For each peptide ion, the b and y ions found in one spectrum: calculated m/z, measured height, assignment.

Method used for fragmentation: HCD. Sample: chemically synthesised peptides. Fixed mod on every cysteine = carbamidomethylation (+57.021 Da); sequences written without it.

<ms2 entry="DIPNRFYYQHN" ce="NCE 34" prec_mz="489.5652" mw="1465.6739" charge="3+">
<m_z>133.061 229.118 270.120 281.124 326.171 398.178 440.214 514.241 561.242 571.262 619.789 676.331 724.305 871.373</m_z>
<height>100 53 76 1 9 6 5 6 7 17 90 2 2 1</height>
<ion>"y1" "b2" "y2" "y4²⁺" "b3" "y3" "b4" "y7²⁺" "y4" "y8²⁺" "y9²⁺" "y10²⁺" "y5" "y6"</ion>
</ms2>

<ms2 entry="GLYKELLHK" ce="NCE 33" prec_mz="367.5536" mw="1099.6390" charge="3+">
<m_z>142.589 147.113 171.113 255.674 284.172 320.195 334.176 384.242 397.256 465.774 510.340 591.314 639.382 704.398 767.477</m_z>
<height>3 48 16 3 100 3 3 19 32 21 25 17 95 4 31</height>
<ion>"y2²⁺" "y1" "b2" "y4²⁺" "y2" "y5²⁺" "b3" "y6²⁺" "y3" "y7²⁺" "y4" "b5" "y5" "b6" "y6"</ion>
</ms2>

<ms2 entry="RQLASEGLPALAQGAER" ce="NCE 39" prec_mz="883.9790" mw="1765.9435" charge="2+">
<m_z>175.119 432.220 476.764 512.283 631.316 685.357 685.363 742.384 744.400 855.468 912.490 1023.558 1082.595 1136.642 1207.679 1298.670 1369.707 1482.791 1610.850</m_z>
<height>100 13 11 8 14 17 17 18 10 52 54 24 26 16 11 19 20 12 14</height>
<ion>"y1" "y4" "b9²⁺" "b10²⁺" "y6" "y14²⁺" "b6" "b7" "y7" "b8" "y9" "b10" "y11" "b11" "b12" "y13" "y14" "y15" "y16"</ion>
</ms2>

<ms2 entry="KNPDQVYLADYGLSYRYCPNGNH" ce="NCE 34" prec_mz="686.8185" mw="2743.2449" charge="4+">
<m_z>156.077 270.120 327.141 341.680 423.211 455.225 538.237 583.283 634.267 682.352 690.809 719.320 800.852 845.415 858.365 893.884 950.426 958.499 1144.563 1267.527</m_z>
<height>100 4 5 3 2 3 12 16 6 30 4 16 9 19 7 12 7 3 3 3</height>
<ion>"y1" "y2" "y3" "b6²⁺" "b7²⁺" "b4" "y5" "b5" "y10²⁺" "b6" "y11²⁺" "y12²⁺" "y13²⁺" "b7" "y14²⁺" "y15²⁺" "y16²⁺" "b8" "b10" "y10"</ion>
</ms2>

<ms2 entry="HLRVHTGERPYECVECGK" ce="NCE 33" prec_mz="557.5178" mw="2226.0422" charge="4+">
<m_z>147.113 204.134 251.150 322.193 362.869 364.165 492.588 493.208 545.932 578.955 621.969 659.640 694.320 697.335 713.808 738.379 742.319 752.307 792.843 818.394 861.372 867.928 932.450</m_z>
<height>70 44 25 27 11 53 16 12 49 17 24 14 15 100 10 23 29 12 40 27 10 31 39</height>
<ion>"y1" "y2" "b2" "b5²⁺" "b9³⁺" "y3" "b12³⁺" "y4" "b13³⁺" "b14³⁺" "b15³⁺" "y16³⁺" "b17³⁺" "y17³⁺" "y11²⁺" "b12²⁺" "y12²⁺" "y6" "y13²⁺" "b13²⁺" "y14²⁺" "b14²⁺" "b15²⁺"</ion>
</ms2>

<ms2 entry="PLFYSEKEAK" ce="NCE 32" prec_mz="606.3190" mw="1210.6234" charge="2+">
<m_z>147.113 211.144 218.150 358.213 475.287 501.251 557.793 691.362 854.425 1001.494 1065.525 1114.578</m_z>
<height>100 83 19 30 10 13 17 33 48 97 17 23</height>
<ion>"y1" "b2" "y2" "b3" "y4" "y8²⁺" "y9²⁺" "y6" "y7" "y8" "b9" "y9"</ion>
</ms2>

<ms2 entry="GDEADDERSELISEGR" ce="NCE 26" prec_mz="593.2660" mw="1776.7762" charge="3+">
<m_z>173.056 175.119 232.140 281.153 302.098 373.135 448.215 523.783 552.707 561.299 588.304 609.249 645.818 674.383 703.331 738.850 803.371 1104.408 1217.492</m_z>
<height>26 2 7 3 18 4 39 6 2 31 26 6 24 11 89 100 56 7 10</height>
<ion>"b2" "y1" "y2" "y5²⁺" "b3" "b4" "y4" "y9²⁺" "b10²⁺" "y5" "y10²⁺" "b11²⁺" "y11²⁺" "y6" "y12²⁺" "y13²⁺" "y14²⁺" "b10" "b11"</ion>
</ms2>

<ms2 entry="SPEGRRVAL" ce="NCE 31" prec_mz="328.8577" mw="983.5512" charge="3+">
<m_z>132.102 185.092 203.139 336.219 342.183 400.741 449.267 458.309</m_z>
<height>14 2 8 46 2 100 60 4</height>
<ion>"y1" "b2" "y2" "y6²⁺" "b6²⁺" "y7²⁺" "y8²⁺" "y4"</ion>
</ms2>

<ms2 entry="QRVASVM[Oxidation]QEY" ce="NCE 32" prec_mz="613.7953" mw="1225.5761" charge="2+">
<m_z>182.081 285.167 311.124 321.190 384.235 394.708 439.182 455.272 458.737 523.258 542.305 586.218 641.373 788.408 916.467 1045.510</m_z>
<height>53 12 2 8 6 32 4 26 9 12 25 7 100 84 29 11</height>
<ion>"y1" "b2" "y2" "b6²⁺" "b3" "b7²⁺" "y3" "b4" "b8²⁺" "b9²⁺" "b5" "y4" "b6" "b7" "b8" "b9"</ion>
</ms2>

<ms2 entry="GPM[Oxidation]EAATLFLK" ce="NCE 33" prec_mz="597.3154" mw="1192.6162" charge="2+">
<m_z>147.113 155.081 260.197 302.117 407.265 431.159 502.197 520.278 520.349 568.805 573.234 621.397 674.281 692.434 763.471 787.365 892.514 934.434 1039.549</m_z>
<height>43 32 41 30 48 20 13 6 19 62 6 33 5 73 87 5 100 3 41</height>
<ion>"y1" "b2" "y2" "b3" "y3" "b4" "b5" "y9²⁺" "y4" "y10²⁺" "b6" "y5" "b7" "y6" "y7" "b8" "y8" "b9" "y9"</ion>
</ms2>

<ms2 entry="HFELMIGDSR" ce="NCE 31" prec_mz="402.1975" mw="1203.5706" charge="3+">
<m_z>175.119 262.151 285.135 377.178 414.177 434.199 527.261 547.283 658.302 678.324</m_z>
<height>8 100 33 5 31 66 48 30 17 3</height>
<ion>"y1" "y2" "b2" "y3" "b3" "y4" "b4" "y5" "b5" "y6"</ion>
</ms2>

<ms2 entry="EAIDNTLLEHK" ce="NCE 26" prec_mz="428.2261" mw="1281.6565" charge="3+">
<m_z>142.589 147.113 201.087 263.653 284.172 314.171 320.195 370.719 413.214 427.740 429.198 485.254 526.298 541.796 577.314 639.382 644.289 740.430 854.473 969.500</m_z>
<height>1 7 4 4 23 1 2 6 15 21 1 100 50 31 3 24 2 18 7 8</height>
<ion>"y2²⁺" "y1" "b2" "y4²⁺" "y2" "b3" "y5²⁺" "y6²⁺" "y3" "y7²⁺" "b4" "y8²⁺" "y4" "y9²⁺" "y10²⁺" "y5" "b6" "y6" "y7" "y8"</ion>
</ms2>

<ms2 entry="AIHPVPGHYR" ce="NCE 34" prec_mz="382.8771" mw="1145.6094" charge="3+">
<m_z>175.119 185.128 238.124 266.635 315.161 322.187 338.182 413.222 419.240 475.241 518.309 532.263 629.315 728.384 825.437</m_z>
<height>16 2 19 2 47 17 19 2 2 12 5 25 100 4 14</height>
<ion>"y1" "b2" "y3²⁺" "y4²⁺" "y5²⁺" "b3" "y2" "y7²⁺" "b4" "y3" "b5" "y4" "y5" "y6" "y7"</ion>
</ms2>

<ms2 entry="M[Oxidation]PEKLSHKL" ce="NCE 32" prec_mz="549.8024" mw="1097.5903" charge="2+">
<m_z>245.095 260.197 374.138 397.256 476.285 484.255 597.372 615.317 702.349 725.467 839.408 854.509 951.562</m_z>
<height>20 61 16 12 30 100 18 7 7 24 20 21 25</height>
<ion>"b2" "y2" "b3" "y3" "y8²⁺" "b8²⁺" "y5" "b5" "b6" "y6" "b7" "y7" "y8"</ion>
</ms2>